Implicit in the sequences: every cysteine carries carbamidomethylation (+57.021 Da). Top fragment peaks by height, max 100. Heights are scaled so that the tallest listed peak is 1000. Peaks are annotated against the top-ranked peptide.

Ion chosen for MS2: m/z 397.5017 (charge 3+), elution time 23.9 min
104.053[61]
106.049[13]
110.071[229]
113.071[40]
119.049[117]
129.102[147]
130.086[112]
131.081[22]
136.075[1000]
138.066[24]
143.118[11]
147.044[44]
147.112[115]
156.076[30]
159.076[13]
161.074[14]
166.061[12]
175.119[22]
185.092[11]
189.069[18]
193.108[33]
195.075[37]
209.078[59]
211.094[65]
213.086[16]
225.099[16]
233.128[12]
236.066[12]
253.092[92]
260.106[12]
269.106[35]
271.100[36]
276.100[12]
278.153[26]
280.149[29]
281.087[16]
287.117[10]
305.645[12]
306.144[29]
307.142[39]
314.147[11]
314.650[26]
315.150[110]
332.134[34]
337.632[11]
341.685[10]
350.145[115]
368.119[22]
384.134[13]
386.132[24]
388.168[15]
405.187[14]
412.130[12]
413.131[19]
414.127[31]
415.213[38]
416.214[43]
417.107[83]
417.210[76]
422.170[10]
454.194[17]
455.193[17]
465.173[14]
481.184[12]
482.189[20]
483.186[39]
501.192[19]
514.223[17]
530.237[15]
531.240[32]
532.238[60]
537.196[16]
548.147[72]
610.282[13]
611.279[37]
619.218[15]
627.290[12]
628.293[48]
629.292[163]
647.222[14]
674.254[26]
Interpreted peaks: 147.112 is y1 +K, 307.142 is y2 +C, 422.170 is y3 +D, 537.196 is y4 +D, 674.254 is y5 +H, 337.632 is y5 2+, 159.076 is b2 +AS, 129.102 is y1-H2O, 130.086 is y1-NH3, 131.081 is a2, 104.053 is imm(M), 110.071 is imm(H)
Peptide call: ASGMAVHDDCK (80%)

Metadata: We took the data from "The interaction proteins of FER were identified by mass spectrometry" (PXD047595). The biological material was derived from Arabidopsis thaliana. Recorded for this sample: genotype: FER-GFP transgenic; treatment: FER-GFP pull-down. Cleavage enzyme: trypsin. Precursors were fragmented using HCD; instrument: Q Exactive Plus.